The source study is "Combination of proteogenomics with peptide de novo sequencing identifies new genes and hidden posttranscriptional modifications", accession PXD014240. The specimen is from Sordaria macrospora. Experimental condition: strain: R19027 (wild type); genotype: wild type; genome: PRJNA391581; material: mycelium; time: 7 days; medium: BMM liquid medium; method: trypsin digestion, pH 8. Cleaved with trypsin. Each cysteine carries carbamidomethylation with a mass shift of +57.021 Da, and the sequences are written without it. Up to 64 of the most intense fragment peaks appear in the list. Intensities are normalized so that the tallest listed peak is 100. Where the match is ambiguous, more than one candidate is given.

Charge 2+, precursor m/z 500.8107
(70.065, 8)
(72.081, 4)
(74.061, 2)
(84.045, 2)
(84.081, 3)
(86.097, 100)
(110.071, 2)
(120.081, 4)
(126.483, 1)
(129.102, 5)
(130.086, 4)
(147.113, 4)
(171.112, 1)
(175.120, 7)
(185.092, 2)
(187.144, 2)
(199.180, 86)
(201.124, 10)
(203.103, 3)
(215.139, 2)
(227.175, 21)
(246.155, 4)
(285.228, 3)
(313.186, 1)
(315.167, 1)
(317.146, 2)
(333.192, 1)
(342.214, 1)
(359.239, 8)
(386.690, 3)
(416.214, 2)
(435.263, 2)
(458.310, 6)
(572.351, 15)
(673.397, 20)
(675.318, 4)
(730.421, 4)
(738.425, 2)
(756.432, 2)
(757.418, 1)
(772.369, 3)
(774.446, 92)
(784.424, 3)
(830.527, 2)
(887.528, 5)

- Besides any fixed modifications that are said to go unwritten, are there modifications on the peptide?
  None.

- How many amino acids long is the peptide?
  The peptide is 9 residues long.

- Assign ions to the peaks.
  72.081 = V immonium | 74.061 = T immonium | 86.097 = L/I immonium | 175.120 = y(1) | 185.092 = internal TT-H2O | 187.144 = internal IT-CO | 199.180 = a(2) | 203.103 = internal TT | 215.139 = internal IT | 227.175 = b(2) | 246.155 = y(2) | 315.167 = internal TNV | 317.146 = internal TTN | 342.214 = y(3)-NH3 | 359.239 = y(3) | 416.214 = internal TTNV | 435.263 = y(8)-H2O++ | 458.310 = y(4) | 572.351 = y(5) | 673.397 = y(6) | 756.432 = y(7)-H2O | 757.418 = y(7)-NH3 | 774.446 = y(7) | 887.528 = y(8)

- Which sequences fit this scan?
  LITTNVLAR
Confidence: high, 99%
Other contenders: none in contention

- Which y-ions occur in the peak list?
  y1, y2, y3, y4, y5, y6, y7 and y8.